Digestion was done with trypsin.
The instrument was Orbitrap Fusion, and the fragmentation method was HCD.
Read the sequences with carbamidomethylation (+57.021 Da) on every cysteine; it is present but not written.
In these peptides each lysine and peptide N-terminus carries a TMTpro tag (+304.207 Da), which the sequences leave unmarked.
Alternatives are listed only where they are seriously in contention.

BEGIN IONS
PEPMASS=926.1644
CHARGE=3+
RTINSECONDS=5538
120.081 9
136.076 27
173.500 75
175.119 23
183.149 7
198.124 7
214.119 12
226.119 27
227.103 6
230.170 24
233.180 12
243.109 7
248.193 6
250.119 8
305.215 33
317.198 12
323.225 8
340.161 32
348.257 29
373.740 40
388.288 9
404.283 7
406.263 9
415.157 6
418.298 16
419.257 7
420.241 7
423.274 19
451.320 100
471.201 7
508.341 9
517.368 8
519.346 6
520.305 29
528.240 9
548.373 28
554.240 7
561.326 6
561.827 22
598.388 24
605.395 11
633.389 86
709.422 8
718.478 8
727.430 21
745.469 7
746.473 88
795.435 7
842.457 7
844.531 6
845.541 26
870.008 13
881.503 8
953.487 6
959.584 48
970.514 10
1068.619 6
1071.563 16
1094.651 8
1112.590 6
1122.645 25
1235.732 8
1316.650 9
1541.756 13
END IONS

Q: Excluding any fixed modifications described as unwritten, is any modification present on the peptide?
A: No modifications to list.

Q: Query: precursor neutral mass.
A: By the relation M = (m/z − 1.00728) × 3, M is 2775.471 Da.

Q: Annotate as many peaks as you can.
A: y1+ = 451.320, y2+ = 598.388, y3+ = 727.430, y4+ = 842.457, y5+ = 970.514, y6+ = 1071.563, y8+ = 1316.650, y10+ = 1541.756, b1+ = 406.263, b2+ = 520.305, b3+ = 633.389, b4+ = 746.473, b5+ = 845.541, b6+ = 959.584, b7+ = 1122.645, b8+ = 1235.732, y3-H2O+ = 709.422, y5-NH3+ = 953.487, a3+ = 605.395, a4+ = 718.478, a7+ = 1094.651, internal PQ-CO = 198.124, internal VN = 214.119, internal PQ = 226.119, internal QN = 243.109, internal PQN = 340.161, internal PQNM = 471.201, Imm-F = 120.081, Imm-Y = 136.076, whole tag = 305.215

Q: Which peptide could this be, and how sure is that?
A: TNLIVNYLPQNMTQDEFK, probability 99%

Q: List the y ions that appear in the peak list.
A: y1, y2, y3, y4, y5, y6, y8 and y10.